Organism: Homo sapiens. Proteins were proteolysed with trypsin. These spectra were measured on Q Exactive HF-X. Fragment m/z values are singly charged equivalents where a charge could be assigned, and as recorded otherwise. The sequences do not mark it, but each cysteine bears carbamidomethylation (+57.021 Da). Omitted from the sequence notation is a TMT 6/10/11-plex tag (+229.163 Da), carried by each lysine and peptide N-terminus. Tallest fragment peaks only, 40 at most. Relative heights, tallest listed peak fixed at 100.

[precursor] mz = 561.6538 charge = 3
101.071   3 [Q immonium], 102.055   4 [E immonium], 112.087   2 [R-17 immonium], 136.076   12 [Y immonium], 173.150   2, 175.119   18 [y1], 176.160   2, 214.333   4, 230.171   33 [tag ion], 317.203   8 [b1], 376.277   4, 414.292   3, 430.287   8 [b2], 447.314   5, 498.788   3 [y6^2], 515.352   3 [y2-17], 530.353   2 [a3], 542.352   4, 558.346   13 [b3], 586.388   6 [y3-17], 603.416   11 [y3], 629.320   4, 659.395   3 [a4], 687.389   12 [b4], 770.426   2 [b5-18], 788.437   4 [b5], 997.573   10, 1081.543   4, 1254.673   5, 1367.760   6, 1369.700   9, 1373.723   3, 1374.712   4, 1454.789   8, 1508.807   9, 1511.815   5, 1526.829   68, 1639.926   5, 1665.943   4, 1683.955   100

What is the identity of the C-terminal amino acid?
Residue: arginine (R).

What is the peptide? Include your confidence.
{"SLQETYEAKR": "99%"}

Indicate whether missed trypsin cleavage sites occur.
After K9; 1 in total.

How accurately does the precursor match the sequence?
The computed m/z is 561.6541; the error is therefore -0.5 ppm.